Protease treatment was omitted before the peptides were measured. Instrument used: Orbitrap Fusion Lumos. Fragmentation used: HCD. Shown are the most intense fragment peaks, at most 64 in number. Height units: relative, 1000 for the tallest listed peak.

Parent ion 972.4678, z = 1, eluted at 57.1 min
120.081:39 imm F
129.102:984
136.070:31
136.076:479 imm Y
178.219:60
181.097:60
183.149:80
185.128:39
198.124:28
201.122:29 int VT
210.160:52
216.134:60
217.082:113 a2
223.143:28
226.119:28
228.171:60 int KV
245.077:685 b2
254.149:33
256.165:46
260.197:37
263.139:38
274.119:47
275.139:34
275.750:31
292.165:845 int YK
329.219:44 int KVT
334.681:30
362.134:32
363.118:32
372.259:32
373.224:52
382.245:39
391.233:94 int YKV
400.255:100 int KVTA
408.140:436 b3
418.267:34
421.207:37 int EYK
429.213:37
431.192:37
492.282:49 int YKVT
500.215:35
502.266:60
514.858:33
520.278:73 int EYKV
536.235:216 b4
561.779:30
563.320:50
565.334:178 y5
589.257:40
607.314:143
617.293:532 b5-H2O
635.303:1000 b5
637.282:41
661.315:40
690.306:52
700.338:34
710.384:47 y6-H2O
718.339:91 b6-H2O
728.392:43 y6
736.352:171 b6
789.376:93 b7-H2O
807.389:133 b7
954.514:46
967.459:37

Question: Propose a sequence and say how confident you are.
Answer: DEYKVTAF - 99%

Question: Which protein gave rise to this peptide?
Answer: ER membrane protein complex subunit 1 (EMC1, Q8N766), residues 645 to 652.

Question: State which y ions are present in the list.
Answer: y5 and y6.

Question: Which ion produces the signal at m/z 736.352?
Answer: m/z 736.352 is assigned as b6, that is, the first 6 residues (DEYKVT), charge 1+.